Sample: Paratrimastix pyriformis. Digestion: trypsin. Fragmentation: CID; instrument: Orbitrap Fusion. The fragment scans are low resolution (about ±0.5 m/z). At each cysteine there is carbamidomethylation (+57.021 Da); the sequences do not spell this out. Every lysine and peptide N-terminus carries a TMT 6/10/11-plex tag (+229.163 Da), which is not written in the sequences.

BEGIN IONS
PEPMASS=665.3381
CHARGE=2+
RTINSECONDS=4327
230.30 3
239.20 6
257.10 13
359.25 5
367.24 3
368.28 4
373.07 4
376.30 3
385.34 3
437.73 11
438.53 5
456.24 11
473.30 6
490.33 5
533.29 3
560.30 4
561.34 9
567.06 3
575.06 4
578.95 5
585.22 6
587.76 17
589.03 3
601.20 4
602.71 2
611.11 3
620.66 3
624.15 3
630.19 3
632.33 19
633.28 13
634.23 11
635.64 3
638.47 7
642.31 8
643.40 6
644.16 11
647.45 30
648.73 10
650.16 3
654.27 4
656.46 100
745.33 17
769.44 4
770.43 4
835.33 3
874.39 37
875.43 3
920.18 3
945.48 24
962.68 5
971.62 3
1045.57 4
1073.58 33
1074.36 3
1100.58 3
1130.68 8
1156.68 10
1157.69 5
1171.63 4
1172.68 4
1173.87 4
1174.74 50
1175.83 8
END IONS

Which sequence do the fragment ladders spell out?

From precursor m/z 665.3381 and charge 2+, the neutral mass comes to 1328.662 Da.

y ladder from the C-terminus, baseline water + proton = 19.018:
y2 257.10: +238.08 = a gap that may be H + T (this step gives no order)
y4 456.24: +199.14 = a gap that may be A + Q (this step gives no order)
y5 585.22: +128.98 = E
y7 769.44: +184.22 = a gap that may be A + L/I, or P + S (this step gives no order)
y9 971.62: +202.18 = a gap that may be A + M, or D + S, or T + T (this step gives no order)
MH+ exceeds the last y ion by 358.05, corresponding to E with the terminal +229.16

b ions read from the N-terminal end; the starting point is a proton (1.007):
b1 359.25: +358.24 = E with the terminal +229.16
b2 490.33: +131.08 = M
b3 561.34: +71.01 = A
b4 632.33: +70.99 = A
b5 745.33: +113.00 = L/I
b6 874.39: +129.06 = E
b7 945.48: +71.09 = A
b8 1073.58: +128.10 = Q
b9 1174.74: +101.16 = T
From the final b ion to the full peptide (MH+, water subtracted): 136.92 = H

Sequence matched: EMAALEAQTH (theoretical mass 1328.660 Da). These steps cannot tell L from I.

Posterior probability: 99%
Assigned peaks: y2-H2O 239.20, y2 257.10, b1 359.25, y3-H2O 367.24, y4 456.24, b2 490.33, a3 533.29, b3 561.34, y5 585.22, b4 632.33, prec-H2O(2+) 656.46, b5 745.33, y7 769.44, b6 874.39, b6 13C 875.43, b7 945.48, y9 971.62, a8 1045.57, b8 1073.58, b9-H2O 1156.68, b9 1174.74, b9 13C 1175.83